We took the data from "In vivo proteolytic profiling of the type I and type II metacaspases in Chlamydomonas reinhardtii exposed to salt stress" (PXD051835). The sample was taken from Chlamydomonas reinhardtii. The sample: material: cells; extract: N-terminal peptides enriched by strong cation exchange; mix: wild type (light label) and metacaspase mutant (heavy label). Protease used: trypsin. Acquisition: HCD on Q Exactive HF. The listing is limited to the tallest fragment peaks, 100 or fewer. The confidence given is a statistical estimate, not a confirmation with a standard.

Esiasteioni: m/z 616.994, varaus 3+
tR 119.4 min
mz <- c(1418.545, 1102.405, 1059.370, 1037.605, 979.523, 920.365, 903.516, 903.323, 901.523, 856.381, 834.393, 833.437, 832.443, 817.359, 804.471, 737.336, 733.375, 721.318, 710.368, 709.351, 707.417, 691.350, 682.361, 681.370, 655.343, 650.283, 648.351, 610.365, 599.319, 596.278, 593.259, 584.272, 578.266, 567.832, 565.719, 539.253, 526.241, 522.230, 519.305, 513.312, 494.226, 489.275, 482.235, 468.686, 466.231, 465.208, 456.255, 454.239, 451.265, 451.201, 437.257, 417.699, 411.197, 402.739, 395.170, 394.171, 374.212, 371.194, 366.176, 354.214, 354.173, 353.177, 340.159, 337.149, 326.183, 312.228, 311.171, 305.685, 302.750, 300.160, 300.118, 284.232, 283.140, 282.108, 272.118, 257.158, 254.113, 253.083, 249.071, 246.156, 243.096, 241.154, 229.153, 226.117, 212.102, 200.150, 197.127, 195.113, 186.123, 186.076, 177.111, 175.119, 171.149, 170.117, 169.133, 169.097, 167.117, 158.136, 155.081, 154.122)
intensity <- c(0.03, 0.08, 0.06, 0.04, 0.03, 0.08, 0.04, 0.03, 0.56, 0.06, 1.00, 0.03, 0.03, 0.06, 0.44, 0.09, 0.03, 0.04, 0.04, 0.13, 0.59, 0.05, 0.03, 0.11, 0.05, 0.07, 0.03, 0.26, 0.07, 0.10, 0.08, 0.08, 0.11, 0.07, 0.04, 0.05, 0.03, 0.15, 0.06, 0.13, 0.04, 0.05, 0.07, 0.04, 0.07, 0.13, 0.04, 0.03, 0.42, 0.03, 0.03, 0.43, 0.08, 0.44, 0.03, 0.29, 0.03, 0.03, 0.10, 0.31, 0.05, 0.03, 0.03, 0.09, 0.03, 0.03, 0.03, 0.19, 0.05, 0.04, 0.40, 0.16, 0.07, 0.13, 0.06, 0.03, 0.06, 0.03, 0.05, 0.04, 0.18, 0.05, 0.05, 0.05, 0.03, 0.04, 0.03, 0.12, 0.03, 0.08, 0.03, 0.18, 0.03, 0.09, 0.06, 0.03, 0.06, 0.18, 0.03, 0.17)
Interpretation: (-17.03)-QGAPGAGAGAGGLPPPPPLAGR
Match probability: 0.98
Modifications: cyclisation to pyroglutamate on the N-terminus
Monoisotopic mass: 1847.9642 Da
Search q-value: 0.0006
Protein: SKI-interacting protein SKIP SNW domain-containing protein (CHLRE_01g051100v5, A0A2K3E831)
Protein positions: 329-350
Species: Chlamydomonas reinhardtii
Measured neutral mass: 1847.960 Da
Residues whose order the peaks leave open: Q1-P4, A8-G9, G11-L13, P18-G21
What each peak is:
y(1): 175.119
y(5): 513.312
y(5)++: 257.158
y(6): 610.365
y(6)++: 305.685
y(7): 707.417
y(7)++: 354.214
y(8): 804.471
y(8)++: 402.739
y(9): 901.523
y(9)++: 451.265
b(4): 337.149
b(5): 394.171
b(6): 465.208
b(7): 522.230
b(9): 650.283
b(10): 721.318
y(20)-NH3++: 832.443
b(12)-H2O: 817.359
a(3): 212.102
a(5): 366.176
int(PG): 155.081
int(PP-CO): 167.117
int(AP): 169.097
int(PP): 195.113
int(GAP): 226.117
int(GAPG): 283.140
int(PGAGA): 354.173
int(PGAGAG): 411.197